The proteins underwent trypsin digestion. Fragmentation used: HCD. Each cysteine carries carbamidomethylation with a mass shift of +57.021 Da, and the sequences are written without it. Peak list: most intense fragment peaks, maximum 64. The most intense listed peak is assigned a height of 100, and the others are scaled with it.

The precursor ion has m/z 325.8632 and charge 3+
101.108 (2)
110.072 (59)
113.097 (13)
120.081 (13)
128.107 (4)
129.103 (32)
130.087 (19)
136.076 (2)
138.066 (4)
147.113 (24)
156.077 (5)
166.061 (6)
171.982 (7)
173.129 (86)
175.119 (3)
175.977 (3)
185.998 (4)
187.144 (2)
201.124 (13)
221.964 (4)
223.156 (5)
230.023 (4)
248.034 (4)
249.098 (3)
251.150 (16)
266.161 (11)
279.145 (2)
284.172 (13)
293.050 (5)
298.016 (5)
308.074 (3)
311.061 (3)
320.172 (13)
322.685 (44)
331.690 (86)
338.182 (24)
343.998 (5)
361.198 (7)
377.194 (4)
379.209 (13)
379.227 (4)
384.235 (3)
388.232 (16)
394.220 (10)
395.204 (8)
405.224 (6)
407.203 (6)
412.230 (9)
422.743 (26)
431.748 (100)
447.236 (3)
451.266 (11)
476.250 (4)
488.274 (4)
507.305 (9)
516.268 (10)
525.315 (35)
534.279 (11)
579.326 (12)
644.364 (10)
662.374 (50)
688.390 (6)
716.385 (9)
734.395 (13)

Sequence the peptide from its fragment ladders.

A precursor at m/z 325.8632 with charge 3+ means a neutral mass of 974.568 Da.

From a start of water plus a proton (19.018), the y ions read from the C-terminal end:
y1 147.113: +128.095 = K
y2 284.172: +137.059 = H
y3 412.230: +128.058 = Q
y4 525.315: +113.085 = L/I
y5 662.374: +137.059 = H
Subtract the last y ion from the whole peptide (MH+): 313.20 = a gap, not read here

b-ion ladder, read starting at the N-terminus, from a single proton (1.007):
b2 201.124: +200.117 = possibly L/I + S, or T + V
b4 451.266: +250.142 = possibly H + L/I

Across the two ladders, b 201.124 to the complement of y 662.374: 113.08 = L/I

Result: {200.117}LHLQHK, incomplete where a mass is shown. Read L as L or I.

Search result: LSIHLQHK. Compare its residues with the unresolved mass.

Gap 200.117 -> LS (200.116)
The whole peptide comes to 974.566 Da, against 974.568 measured.

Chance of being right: 99%
Peak labels: 101.108 K immonium, 110.072 H immonium, 129.103 y1-H2O, 130.087 y1-NH3, 147.113 y1, 173.129 a2, 201.124 b2, 223.156 internal IH-CO, 251.150 internal IH, 266.161 y2-H2O, 284.172 y2, 320.172 internal SIH-H2O, 331.690 y5++, 338.182 internal SIH, 379.209 internal HLQ, 388.232 y6++, 394.220 y3-H2O, 395.204 y3-NH3, 412.230 y3, 422.743 y7-H2O++, 431.748 y7++, 451.266 b4, 507.305 y4-H2O, 516.268 internal HLQH, 525.315 y4, 662.374 y5